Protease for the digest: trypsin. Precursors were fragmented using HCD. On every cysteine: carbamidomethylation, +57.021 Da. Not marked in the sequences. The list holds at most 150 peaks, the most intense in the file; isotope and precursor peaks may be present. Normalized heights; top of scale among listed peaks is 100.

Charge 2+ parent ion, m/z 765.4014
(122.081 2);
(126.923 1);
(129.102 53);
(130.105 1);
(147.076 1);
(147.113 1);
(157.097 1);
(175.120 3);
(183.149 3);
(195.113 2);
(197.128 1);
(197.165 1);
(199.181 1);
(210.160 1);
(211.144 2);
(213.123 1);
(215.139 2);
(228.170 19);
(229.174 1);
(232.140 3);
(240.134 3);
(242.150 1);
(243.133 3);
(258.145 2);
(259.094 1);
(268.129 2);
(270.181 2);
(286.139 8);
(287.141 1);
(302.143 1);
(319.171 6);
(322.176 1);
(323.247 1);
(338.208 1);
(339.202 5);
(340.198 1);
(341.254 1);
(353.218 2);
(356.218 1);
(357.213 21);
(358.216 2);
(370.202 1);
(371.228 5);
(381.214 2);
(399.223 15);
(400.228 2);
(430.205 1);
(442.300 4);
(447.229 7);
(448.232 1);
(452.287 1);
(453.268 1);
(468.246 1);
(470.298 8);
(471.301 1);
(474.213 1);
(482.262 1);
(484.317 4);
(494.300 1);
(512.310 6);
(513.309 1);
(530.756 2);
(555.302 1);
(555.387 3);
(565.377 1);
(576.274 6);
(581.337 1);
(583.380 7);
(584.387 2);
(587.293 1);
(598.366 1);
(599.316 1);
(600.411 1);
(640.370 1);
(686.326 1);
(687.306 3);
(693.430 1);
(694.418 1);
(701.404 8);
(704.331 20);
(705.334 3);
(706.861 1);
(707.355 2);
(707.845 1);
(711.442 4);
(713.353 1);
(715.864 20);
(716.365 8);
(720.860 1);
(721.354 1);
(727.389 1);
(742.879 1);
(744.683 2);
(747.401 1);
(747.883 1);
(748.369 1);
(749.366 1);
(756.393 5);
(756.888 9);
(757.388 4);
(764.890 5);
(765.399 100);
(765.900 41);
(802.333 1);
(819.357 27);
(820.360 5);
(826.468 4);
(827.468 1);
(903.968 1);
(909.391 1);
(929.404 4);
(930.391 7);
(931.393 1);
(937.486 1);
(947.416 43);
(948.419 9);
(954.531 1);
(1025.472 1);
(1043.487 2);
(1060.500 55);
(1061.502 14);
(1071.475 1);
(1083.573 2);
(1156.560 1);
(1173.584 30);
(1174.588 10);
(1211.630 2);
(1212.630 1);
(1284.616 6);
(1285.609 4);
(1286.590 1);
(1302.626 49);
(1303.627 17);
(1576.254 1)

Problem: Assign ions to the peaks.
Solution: 175.120 is y1 +R, 232.140 is y2 +G, 319.171 is y3 +S, 447.229 is y4 +Q, 576.274 is y5 +E, 704.331 is y6 +Q, 819.357 is y7 +D, 947.416 is y8 +Q, 474.213 is y8^2+, 1060.500 is y9 +L, 530.756 is y9^2+, 1173.584 is y10 +I, 587.293 is y10^2+, 1302.626 is y11 +E, 715.864 is y12^2+ +K, 228.170 is b2 +VK, 357.213 is b3 +E, 470.298 is b4 +I, 583.380 is b5 +L, 711.442 is b6 +Q, 826.468 is b7 +D, 954.531 is b8 +Q, 1083.573 is b9 +E, 1211.630 is b10 +Q, 302.143 is y3-NH3, 430.205 is y4-NH3, 686.326 is y6-H2O, 687.306 is y6-NH3, 802.333 is y7-NH3, 929.404 is y8-H2O, 930.391 is y8-NH3, 1156.560 is y10-NH3, 1284.616 is y11-H2O, 706.861 is y12-H2O^2+, 707.355 is y12-NH3^2+, 210.160 is b2-H2O, 211.144 is b2-NH3, 339.202 is b3-H2O, 452.287 is b4-H2O, 453.268 is b4-NH3, 693.430 is b6-H2O, 694.418 is b6-NH3, 442.300 is a4, 555.387 is a5, 756.393 is precursor-H2O^2+, 756.888 is precursor-NH3^2+, 765.399 is precursor^2+, 215.139 is int. EI-CO, 240.134 is int. KE-H2O, 242.150 is int. LQ, 243.133 is int. EI, 258.145 is int. KE, 338.208 is int. EIL-H2O, 353.218 is int. KEI-H2O, 356.218 is int. EIL, 371.228 is int. KEI, 229.174 is b2 M+1, 358.216 is b3 M+1, 448.232 is y4 M+1, 471.301 is b4 M+1, 584.387 is b5 M+1, 705.334 is y6 M+1, 716.365 is y12^2+ M+1, 757.388 is precursor-NH3^2+ M+1, 765.900 is precursor^2+ M+1, 820.360 is y7 M+1, 827.468 is b7 M+1, 931.393 is y8-NH3 M+1, 948.419 is y8 M+1, 1061.502 is y9 M+1, 1174.588 is y10 M+1, 1212.630 is b10 M+1, 1285.609 is y11-H2O M+1, 1303.627 is y11 M+1

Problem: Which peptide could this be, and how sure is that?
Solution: VKEILQDQEQSGR
Match probability: 99%
Not ruled out: none

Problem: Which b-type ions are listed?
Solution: b2, b3, b4, b5, b6, b7, b8, b9 and b10.

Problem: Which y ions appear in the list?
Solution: y1, y2, y3, y4, y5, y6, y7, y8, y9, y10, y11 and y12.

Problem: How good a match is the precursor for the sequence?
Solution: The error is +2.4 ppm relative to the theoretical m/z of 765.3995.